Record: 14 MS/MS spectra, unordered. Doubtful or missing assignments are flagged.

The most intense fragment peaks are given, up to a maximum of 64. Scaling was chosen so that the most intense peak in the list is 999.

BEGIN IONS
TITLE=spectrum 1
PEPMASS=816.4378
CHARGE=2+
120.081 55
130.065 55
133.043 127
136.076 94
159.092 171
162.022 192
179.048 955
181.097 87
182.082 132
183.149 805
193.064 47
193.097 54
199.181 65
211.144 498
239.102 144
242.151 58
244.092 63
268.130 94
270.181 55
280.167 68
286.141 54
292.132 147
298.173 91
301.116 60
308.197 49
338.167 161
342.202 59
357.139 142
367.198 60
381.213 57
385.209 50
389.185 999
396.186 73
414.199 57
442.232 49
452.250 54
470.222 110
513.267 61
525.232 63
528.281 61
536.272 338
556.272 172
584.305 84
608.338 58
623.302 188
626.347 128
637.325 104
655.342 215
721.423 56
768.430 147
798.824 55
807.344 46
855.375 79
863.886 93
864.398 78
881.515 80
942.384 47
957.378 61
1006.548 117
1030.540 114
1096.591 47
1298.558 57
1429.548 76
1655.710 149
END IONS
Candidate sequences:
1. AADQGLVILQSPTVGY (almost certain, 99%)
Modifications: none | Formula: C73H118N18O24 | Monoisotopic mass: 1630.8566 Da | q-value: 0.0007 | Peptide ends: one end was not made by the enzyme | Residues whose order the peaks leave open: A1-L6, P12-T13
Peaks accounted for: y1 = 182.082, y2 = 239.102, y3 = 338.167, y5 = 536.272, y6 = 623.302, b6 = 556.272, b7 = 655.342, b8 = 768.430, b9 = 881.515, b11 = 1096.591, b7-H2O = 637.325, a6 = 528.281, int. SPT-H2O = 268.130, int. GLV = 270.181, int. SPT = 286.141, int. DQG = 301.116, int. SPTV = 385.209, int. DQGL = 414.199, imm Y = 136.076

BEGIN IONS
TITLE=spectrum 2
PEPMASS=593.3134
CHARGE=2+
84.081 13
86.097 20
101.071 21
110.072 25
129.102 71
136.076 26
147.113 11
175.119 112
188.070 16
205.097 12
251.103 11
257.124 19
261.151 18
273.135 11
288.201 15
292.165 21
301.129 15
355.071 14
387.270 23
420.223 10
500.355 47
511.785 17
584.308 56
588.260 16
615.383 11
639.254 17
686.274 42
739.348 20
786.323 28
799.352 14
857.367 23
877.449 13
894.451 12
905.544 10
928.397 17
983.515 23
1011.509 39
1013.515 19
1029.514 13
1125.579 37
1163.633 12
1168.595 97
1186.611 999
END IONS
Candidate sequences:
1. YKQEDIVLR, carrying a sodium ion in place of a proton (+21.982 Da) at an undetermined site (highly likely, 90%)
Peaks accounted for: y1 = 175.119, y2 = 288.201, y3 = 387.270, y4 = 500.355, y5 = 615.383, y7 = 894.451, y8^2+ = 511.785, b2 = 292.165, b3 = 420.223, b5 = 686.274, b6 = 799.352, b8 = 1011.509, y7-NH3 = 877.449, a8 = 983.515, p-H2O^2+ = 584.308, imm K-NH3 = 84.081, imm L/I = 86.097, imm Q = 101.071, imm Y = 136.076

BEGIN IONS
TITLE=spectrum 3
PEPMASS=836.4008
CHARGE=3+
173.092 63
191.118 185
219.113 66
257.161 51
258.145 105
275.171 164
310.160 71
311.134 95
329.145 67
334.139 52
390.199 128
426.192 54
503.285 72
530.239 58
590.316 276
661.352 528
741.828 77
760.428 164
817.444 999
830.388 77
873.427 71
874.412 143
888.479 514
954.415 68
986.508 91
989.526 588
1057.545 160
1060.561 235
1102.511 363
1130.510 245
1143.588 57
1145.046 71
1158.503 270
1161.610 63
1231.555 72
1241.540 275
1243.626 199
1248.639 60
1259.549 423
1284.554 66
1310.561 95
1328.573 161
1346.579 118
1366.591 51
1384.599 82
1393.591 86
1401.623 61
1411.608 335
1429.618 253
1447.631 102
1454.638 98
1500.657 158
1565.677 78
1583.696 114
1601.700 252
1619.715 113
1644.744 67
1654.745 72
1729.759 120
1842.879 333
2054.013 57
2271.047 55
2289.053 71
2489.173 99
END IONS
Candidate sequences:
1. AFDEK[+226.0776]HGFTSTATAGVASLDQK (highly likely, 90%)
Modifications: biotinylation on K5 | Formula: C109H167N29O37S | Monoisotopic mass: 2506.1798 Da | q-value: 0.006 | Residues whose order the peaks leave open: A1-F2, E4-H6, G7-F8, G15-V16, Q21-K22
Peaks accounted for: y2 = 275.171, y3 = 390.199, y4 = 503.285, y5 = 590.316, y6 = 661.352, y8 = 817.444, y9 = 888.479, y10 = 989.526, y11 = 1060.561, y12 = 1161.610, y13 = 1248.639, y20^2+ = 1145.046, b2 = 219.113, b3 = 334.139, b6 = 954.415, b8 = 1158.503, b9 = 1259.549, b10 = 1346.579, b11 = 1447.631, b13 = 1619.715, y2-H2O = 257.161, y2-NH3 = 258.145, b9-H2O = 1241.540, b10-H2O = 1328.573, b11-H2O = 1429.618, b12-H2O = 1500.657, b13-H2O = 1601.700, b15-H2O = 1729.759, a2 = 191.118, a8 = 1130.510, a9 = 1231.555, int. TA = 173.092

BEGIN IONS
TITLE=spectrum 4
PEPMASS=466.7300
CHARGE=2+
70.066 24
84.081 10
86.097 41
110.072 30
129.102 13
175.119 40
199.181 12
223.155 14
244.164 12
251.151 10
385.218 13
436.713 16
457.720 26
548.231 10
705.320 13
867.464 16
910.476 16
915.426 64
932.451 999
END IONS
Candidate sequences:
1. HLEENLR + a sodium ion in place of a proton (+21.982 Da) (site open) (less likely, 30%)
Peaks accounted for: y1 = 175.119, b2 = 251.151, y3-NH3 = 385.218, a2 = 223.155, p-H2O^2+ = 457.720, p = 932.451, imm L/I = 86.097, imm H = 110.072

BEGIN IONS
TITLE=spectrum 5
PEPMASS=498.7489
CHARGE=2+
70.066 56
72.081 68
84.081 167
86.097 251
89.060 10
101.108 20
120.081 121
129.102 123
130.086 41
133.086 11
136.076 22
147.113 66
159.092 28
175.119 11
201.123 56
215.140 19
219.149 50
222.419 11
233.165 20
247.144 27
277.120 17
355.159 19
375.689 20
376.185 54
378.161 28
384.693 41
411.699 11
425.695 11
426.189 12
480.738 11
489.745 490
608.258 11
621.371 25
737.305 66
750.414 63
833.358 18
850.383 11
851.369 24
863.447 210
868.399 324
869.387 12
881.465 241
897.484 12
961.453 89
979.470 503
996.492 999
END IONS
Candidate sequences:
1. DIVELELK with a calcium ion in place of two protons (+37.947 Da); the site is not settled (more likely than not, 75%)
Peaks accounted for: y1 = 147.113, y6^2+ = 384.693, y7 = 881.465, b5 = 608.258, b6 = 737.305, b7 = 850.383, y1-H2O = 129.102, y1-NH3 = 130.086, y6-H2O^2+ = 375.689, y6-NH3^2+ = 376.185, y7-H2O = 863.447, a2 = 201.123, p-H2O^2+ = 489.745, p = 996.492, imm V = 72.081, imm K-NH3 = 84.081, imm L/I = 86.097, imm K = 101.108

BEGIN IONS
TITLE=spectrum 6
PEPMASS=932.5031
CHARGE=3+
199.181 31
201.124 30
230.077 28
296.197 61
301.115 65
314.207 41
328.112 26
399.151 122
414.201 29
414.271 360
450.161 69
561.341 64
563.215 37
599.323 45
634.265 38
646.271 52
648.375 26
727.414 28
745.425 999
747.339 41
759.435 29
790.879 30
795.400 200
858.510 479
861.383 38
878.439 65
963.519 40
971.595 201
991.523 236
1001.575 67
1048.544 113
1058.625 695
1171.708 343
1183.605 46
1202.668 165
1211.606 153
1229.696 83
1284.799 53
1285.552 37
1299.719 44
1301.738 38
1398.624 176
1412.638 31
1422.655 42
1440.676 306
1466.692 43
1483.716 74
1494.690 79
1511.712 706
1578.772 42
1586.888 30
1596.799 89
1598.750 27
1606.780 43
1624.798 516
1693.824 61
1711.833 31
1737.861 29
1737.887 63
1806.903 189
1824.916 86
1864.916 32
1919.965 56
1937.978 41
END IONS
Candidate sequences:
1. ILRED[-18.0106]GEPVGYNDALISILPSFPGIK (more likely than not, 70%)
2. ILRE[-18.0106]DGEPVGYNDALISILPSFPGIK (less likely, 10%)
3. ILREDGE[-18.0106]PVGYNDALISILPSFPGIK (less likely, 10%)
Peaks accounted for, assuming the first: y4 = 414.271, y5 = 561.341, y6 = 648.375, y7 = 745.425, y8 = 858.510, y9 = 971.595, y10 = 1058.625, y11 = 1171.708, y12 = 1284.799, b7 = 795.400, b9 = 991.523, b10 = 1048.544, b11 = 1211.606, b13 = 1440.676, b14 = 1511.712, b15 = 1624.798, b16 = 1737.887, b17 = 1824.916, y7-H2O = 727.414, b13-H2O = 1422.655, b14-NH3 = 1494.690, b15-H2O = 1606.780, b17-H2O = 1806.903, a2 = 199.181, a11 = 1183.605, a14 = 1483.716, a15 = 1596.799, int. IS = 201.124, int. ND = 230.077, int. LIS-H2O = 296.197, int. NDA = 301.115, int. LIS = 314.207, int. NDAL = 414.201, int. GYND = 450.161, int. PSFPGI = 599.323

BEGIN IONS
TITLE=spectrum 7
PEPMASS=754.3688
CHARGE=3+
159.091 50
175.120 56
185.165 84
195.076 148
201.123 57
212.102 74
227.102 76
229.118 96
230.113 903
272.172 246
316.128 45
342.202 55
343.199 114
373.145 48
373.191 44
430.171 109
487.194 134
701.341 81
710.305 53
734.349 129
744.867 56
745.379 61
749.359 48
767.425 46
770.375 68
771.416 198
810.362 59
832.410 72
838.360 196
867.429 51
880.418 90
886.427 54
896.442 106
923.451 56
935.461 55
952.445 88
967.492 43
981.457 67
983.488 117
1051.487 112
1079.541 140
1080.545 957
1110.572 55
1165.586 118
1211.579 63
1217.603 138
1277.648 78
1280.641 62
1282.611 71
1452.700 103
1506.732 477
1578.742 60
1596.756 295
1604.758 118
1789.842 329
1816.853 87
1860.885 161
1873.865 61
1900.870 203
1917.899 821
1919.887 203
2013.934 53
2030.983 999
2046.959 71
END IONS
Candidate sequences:
1. TQIGAGQSNWHPPDWAIEPR picked at isotope +1 (almost certain, 98%)
Modifications: none | Formula: C101H146N30O30 | Monoisotopic mass: 2259.0821 Da | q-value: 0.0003 | Residues whose order the peaks leave open: T1-Q2, G6-Q7, S8-W10, P13-D14, W15-E18
Peaks accounted for: y1 = 175.120, y2 = 272.172, y6 = 771.416, y8 = 983.488, y9 = 1080.545, y10 = 1217.603, y13 = 1604.758, y15 = 1789.842, y16 = 1860.885, y17 = 1917.899, y18 = 2030.983, b2 = 230.113, b3 = 343.199, y17-NH3 = 1900.870, b2-H2O = 212.102, int. EP = 227.102, imm W = 159.091

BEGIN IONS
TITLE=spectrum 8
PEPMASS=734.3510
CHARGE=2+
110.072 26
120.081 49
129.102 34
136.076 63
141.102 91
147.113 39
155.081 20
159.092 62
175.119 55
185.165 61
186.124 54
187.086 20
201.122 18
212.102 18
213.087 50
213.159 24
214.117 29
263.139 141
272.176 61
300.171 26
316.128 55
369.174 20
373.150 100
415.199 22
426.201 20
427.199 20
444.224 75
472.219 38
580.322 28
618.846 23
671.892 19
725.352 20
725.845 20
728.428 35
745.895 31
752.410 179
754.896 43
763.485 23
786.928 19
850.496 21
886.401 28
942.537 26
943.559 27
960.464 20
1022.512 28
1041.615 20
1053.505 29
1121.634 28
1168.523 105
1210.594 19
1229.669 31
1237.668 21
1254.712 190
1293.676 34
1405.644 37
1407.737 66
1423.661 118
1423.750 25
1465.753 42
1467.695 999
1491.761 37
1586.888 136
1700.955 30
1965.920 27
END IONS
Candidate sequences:
1. IWDAS[+27.9949]DPGYFLR (less likely, 30%)
Peaks accounted for: y1 = 175.119, y6 = 752.410, y9 = 1053.505, y10 = 1168.523, b2 = 300.171, b3 = 415.199, y4-H2O = 580.322, a2 = 272.176, p-H2O^2+ = 725.352, p = 1467.695, imm F = 120.081, imm Y = 136.076, imm W = 159.092

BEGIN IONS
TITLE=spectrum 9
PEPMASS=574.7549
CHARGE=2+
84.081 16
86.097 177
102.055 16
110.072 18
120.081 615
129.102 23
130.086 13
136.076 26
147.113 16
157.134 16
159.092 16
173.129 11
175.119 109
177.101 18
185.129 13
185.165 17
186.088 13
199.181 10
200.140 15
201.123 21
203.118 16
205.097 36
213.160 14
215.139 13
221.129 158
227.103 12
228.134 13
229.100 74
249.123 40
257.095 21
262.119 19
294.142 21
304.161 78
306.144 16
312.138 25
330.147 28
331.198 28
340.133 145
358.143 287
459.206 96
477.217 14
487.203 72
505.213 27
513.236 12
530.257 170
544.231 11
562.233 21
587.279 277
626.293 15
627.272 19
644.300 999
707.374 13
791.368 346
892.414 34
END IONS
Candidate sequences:
1. C[+39.9949]LTFGGPEER (more likely than not, 75%)
Peaks accounted for: y1 = 175.119, y2 = 304.161, y4 = 530.257, y5 = 587.279, y5^2+ = 294.142, y6 = 644.300, y7 = 791.368, y8 = 892.414, b2 = 257.095, b3 = 358.143, b4 = 505.213, b5 = 562.233, y6-H2O = 626.293, y6-NH3 = 627.272, b3-H2O = 340.133, b4-H2O = 487.203, a2 = 229.100, a3 = 330.147, a4 = 477.217, int. FG-CO = 177.101, int. FG = 205.097, int. LT = 215.139, int. TF-CO = 221.129, int. PE = 227.103, int. TF = 249.123, int. FGG = 262.119, int. TFG = 306.144, imm L/I = 86.097, imm E = 102.055, imm F = 120.081

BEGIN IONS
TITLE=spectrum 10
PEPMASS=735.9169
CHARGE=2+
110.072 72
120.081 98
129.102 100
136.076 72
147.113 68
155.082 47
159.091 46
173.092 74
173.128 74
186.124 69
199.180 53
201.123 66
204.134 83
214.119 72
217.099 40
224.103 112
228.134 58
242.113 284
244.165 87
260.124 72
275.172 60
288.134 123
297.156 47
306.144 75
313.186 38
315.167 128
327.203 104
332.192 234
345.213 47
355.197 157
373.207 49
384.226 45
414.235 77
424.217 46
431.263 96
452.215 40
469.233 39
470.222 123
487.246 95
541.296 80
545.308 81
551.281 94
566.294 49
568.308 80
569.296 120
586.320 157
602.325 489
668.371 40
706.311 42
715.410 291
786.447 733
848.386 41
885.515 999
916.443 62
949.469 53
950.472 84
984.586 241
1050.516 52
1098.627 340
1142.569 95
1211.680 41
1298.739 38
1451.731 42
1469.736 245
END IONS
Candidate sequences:
1. ATSLNVVALGNVGAGK (almost certain, 99%)
Modifications: none | Formula: C63H111N19O21 | Monoisotopic mass: 1469.8202 Da | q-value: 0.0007 | Peptide ends: one end was not made by the enzyme | Residues whose order the peaks leave open: A1-T2
Peaks accounted for: y1 = 147.113, y2 = 204.134, y3 = 275.172, y4 = 332.192, y5 = 431.263, y6 = 545.308, y7 = 602.325, y8 = 715.410, y9 = 786.447, y10 = 885.515, y11 = 984.586, y12 = 1098.627, y14 = 1298.739, b2 = 173.092, b3 = 260.124, b4 = 373.207, b5 = 487.246, b6 = 586.320, y1-H2O = 129.102, y2-H2O = 186.124, y4-NH3 = 315.167, y5-NH3 = 414.235, b2-H2O = 155.082, b3-H2O = 242.113, b4-H2O = 355.197, b5-NH3 = 470.222, b6-H2O = 568.308, b6-NH3 = 569.296, a4 = 345.213, int. SL-CO = 173.128, int. SL = 201.123, int. NV = 214.119, int. LN = 228.134, int. NVV = 313.186, int. LNV = 327.203, int. NVVA = 384.226

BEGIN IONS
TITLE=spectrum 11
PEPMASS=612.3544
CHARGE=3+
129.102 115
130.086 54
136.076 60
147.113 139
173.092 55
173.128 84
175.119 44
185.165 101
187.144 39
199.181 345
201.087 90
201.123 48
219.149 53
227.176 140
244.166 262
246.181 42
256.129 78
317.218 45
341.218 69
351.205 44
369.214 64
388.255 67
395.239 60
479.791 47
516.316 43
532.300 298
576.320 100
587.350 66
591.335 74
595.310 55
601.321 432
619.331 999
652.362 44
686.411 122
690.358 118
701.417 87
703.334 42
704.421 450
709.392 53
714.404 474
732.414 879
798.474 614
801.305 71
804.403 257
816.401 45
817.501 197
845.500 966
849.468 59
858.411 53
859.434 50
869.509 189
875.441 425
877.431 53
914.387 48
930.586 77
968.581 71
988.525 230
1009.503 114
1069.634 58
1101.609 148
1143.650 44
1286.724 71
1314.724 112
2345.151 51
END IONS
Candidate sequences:
1. IIE[+14.0157]EGPITVAPPETVKK (less likely, 20%)
2. IIEE[+14.0157]GPITVAPPETVKK (less likely, 20%)
Peaks accounted for, assuming the first: y1 = 147.113, y6 = 701.417, y7 = 798.474, y8 = 869.509, y9 = 968.581, y10 = 1069.634, b2 = 227.176, y1-H2O = 129.102, y1-NH3 = 130.086, y5-NH3 = 587.350, b8-H2O = 849.468, a2 = 199.181

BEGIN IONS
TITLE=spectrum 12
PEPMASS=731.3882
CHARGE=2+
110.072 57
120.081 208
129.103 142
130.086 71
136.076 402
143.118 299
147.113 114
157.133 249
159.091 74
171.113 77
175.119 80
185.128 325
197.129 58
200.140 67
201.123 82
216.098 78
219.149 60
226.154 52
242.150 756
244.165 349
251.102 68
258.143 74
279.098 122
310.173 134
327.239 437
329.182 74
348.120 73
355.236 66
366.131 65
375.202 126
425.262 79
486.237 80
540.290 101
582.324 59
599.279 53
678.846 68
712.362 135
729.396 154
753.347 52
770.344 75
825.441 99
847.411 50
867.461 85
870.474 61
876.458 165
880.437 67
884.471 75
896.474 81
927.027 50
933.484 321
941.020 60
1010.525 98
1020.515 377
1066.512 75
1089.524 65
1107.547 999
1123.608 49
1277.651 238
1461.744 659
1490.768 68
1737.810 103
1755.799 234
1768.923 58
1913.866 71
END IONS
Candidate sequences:
1. LAGISSGFFD[-18.0106]LQPK (highly likely, 85%)
Modifications: dehydration on D10 | Formula: C69H104N16O19 | Monoisotopic mass: 1460.7664 Da | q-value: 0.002 | Protein match: Phenylalanine ammonia-lyase 1 (PAL1, P35510) | Residues whose order the peaks leave open: L1-A2, D10-Q12
Peaks accounted for: y1 = 147.113, y2 = 244.165, y5 = 582.324, y6 = 729.396, y7 = 876.458, y8 = 933.484, y9 = 1020.515, y10 = 1107.547, y12 = 1277.651, b2 = 185.128, b3 = 242.150, b4 = 355.236, y1-H2O = 129.103, y1-NH3 = 130.086, y2-H2O = 226.154, y6-NH3 = 712.362, a2 = 157.133, a4 = 327.239, int. GI-CO = 143.118, int. GI = 171.113, int. IS = 201.123, int. GIS = 258.143, int. AGIS = 329.182, int. FD[-18.0106]LQ = 486.237, imm F = 120.081

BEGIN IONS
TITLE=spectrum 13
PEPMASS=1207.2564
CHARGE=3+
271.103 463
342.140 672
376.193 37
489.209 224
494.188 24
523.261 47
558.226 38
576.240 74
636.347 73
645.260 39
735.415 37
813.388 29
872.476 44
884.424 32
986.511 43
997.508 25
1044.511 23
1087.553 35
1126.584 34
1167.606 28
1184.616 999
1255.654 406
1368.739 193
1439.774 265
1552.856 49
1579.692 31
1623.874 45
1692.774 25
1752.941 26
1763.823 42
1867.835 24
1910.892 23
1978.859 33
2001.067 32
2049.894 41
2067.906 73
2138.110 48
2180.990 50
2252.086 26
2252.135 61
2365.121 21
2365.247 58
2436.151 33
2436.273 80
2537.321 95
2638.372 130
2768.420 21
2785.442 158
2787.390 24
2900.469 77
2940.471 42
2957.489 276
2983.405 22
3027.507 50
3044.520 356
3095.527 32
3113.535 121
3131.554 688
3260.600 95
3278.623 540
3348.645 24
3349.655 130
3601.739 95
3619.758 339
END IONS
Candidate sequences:
1. [+27.9949]-GNAAFSSGDFTTAINHFTEAIALAPTNHVLFSNR (highly likely, 90%)
Modifications: formylation on the N-terminus | Formula: C161H239N45O51 | Monoisotopic mass: 3618.7492 Da | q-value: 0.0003 | Residues whose order the peaks leave open: G1-A3, F17-T18, E19-A20, P25-T26, S32-R34
Peaks accounted for: y3 = 376.193, y4 = 523.261, y5 = 636.347, y6 = 735.415, y7 = 872.476, y8 = 986.511, y10 = 1184.616, y11 = 1255.654, y12 = 1368.739, y13 = 1439.774, y14 = 1552.856, y16 = 1752.941, y18 = 2001.067, y19 = 2138.110, y20^2+ = 1126.584, y21 = 2365.247, y22 = 2436.273, y23 = 2537.321, y24 = 2638.372, y25 = 2785.442, y26 = 2900.469, y27 = 2957.489, y28 = 3044.520, y29 = 3131.554, y30 = 3278.623, y31 = 3349.655, b3 = 271.103, b4 = 342.140, b5 = 489.209, b6 = 576.240, b18 = 1867.835, b20 = 2067.906, b21 = 2180.990, b23 = 2365.121, b24 = 2436.151, y25-NH3 = 2768.420, y27-NH3 = 2940.471, y28-NH3 = 3027.507, y29-H2O = 3113.535, y30-H2O = 3260.600, b6-H2O = 558.226, b7-H2O = 645.260, b19-H2O = 1978.859, b20-H2O = 2049.894, p = 3619.758

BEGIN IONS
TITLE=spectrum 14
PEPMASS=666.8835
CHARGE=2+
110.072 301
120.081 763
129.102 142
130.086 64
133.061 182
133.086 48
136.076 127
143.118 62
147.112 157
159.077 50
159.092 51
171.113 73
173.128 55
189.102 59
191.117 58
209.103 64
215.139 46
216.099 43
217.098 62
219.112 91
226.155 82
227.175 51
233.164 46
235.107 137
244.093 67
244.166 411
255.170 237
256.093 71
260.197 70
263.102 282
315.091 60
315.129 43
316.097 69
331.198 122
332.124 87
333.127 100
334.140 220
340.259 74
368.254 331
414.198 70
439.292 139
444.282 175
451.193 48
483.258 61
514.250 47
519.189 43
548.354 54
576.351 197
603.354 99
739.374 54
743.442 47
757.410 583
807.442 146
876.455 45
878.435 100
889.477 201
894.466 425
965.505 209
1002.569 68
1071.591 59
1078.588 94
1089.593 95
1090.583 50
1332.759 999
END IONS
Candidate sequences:
1. [+27.9949]-LLLAHPTDISPK (highly likely, 90%)
Modifications: formylation on the N-terminus | Formula: C61H101N15O18 | Monoisotopic mass: 1331.7449 Da | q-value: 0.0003 | Residues whose order the peaks leave open: L1-L2, P6-D8
Peaks accounted for: y1 = 147.112, y2 = 244.166, y3 = 331.198, y4 = 444.282, y7 = 757.410, y8 = 894.466, y9 = 965.505, y9^2+ = 483.258, y10 = 1078.588, b2 = 255.170, b3 = 368.254, b4 = 439.292, b5 = 576.351, b8 = 889.477, b9 = 1002.569, b10 = 1089.593, y1-H2O = 129.102, y1-NH3 = 130.086, y2-H2O = 226.155, y8-H2O = 876.455, b10-H2O = 1071.591, a2 = 227.175, a3 = 340.259, a5 = 548.354, p = 1332.759, int. AH = 209.103, int. HPTD = 451.193, int. PTDIS = 514.250, imm H = 110.072

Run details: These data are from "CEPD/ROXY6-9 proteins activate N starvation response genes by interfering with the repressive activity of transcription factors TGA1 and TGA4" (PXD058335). Derived from Arabidopsis thaliana. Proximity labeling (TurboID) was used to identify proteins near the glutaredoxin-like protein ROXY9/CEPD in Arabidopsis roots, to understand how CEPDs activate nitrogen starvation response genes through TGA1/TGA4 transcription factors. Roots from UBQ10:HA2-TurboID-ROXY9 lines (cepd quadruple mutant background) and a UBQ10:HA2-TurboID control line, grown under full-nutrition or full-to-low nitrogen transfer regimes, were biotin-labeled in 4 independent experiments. Peptides were produced with trypsin as the protease. What were the spectra measured on? Q Exactive HF. Processing: isotope clusters collapsed and converted to charge 1; other peaks left as measured.